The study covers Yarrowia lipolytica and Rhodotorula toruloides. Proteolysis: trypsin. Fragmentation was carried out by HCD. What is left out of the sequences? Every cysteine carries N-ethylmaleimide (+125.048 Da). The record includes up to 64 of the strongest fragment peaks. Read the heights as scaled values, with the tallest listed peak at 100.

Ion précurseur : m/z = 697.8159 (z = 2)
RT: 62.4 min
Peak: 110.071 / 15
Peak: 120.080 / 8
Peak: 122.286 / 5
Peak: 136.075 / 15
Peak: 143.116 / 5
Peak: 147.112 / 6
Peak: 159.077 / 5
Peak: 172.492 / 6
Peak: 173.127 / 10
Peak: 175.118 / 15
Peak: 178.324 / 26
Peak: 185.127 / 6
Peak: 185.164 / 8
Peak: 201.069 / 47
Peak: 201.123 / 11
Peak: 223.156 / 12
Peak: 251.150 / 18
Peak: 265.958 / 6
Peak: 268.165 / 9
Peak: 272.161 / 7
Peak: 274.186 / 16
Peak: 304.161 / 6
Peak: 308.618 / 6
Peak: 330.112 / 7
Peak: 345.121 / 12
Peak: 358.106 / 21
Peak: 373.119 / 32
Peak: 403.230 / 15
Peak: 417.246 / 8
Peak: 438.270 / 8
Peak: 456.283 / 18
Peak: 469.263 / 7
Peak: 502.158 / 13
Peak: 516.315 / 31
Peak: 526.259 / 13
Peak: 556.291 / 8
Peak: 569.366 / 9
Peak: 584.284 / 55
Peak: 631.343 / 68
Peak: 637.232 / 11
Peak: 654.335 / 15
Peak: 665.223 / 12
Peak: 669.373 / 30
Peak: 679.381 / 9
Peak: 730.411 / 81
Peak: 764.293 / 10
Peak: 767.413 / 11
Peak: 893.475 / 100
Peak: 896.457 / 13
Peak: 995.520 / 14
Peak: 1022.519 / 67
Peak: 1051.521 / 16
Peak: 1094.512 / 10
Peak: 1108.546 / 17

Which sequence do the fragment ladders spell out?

From precursor m/z 697.8159 and charge 2+, the neutral mass comes to 1393.617 Da.

In the y series, reading runs from the C-terminus and begins at water plus a proton (19.018):
y1 175.118: +156.100 = R
y2 274.186: +99.068 = V
y3 403.230: +129.044 = E
y4 516.315: +113.085 = L/I
y5 631.343: +115.028 = D
y6 730.411: +99.068 = V
y7 893.475: +163.064 = Y
y8 1022.519: +129.044 = E
Interval from the last y ion to the full peptide (MH+): 372.11 = an unassigned stretch

The b series is read from the N-terminus and starts from a proton (1.007):
b? 373.119: +372.112 = an unassigned stretch
b? 502.158: +129.039 = E
b? 665.223: +163.065 = Y
b? 764.293: +99.070 = V

So far the sequence reads (372.112 Da)EYVDLEVR, with masses in place of the unread parts. Each L may be isoleucine.

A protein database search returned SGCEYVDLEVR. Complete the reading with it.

SGC[Nethylmaleimide] weighs 372.110, for the gap of 372.112.
The whole peptide comes to 1393.618 Da, against 1393.617 measured.

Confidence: 0.99
Peak labels: y1 +R (175.12); y2 +V (274.19); y3 +E (403.23); y4 +L (516.32); y5 +D (631.34); y6 +V (730.41); y7 +Y (893.48); y8 +E (1022.52); b3 +SGC (373.12); b4 +E (502.16); b5 +Y (665.22); b6 +V (764.29); a3 (345.12); a5 (637.23); int CE-CO (330.11); int CE (358.11); imm(Y) (136.08)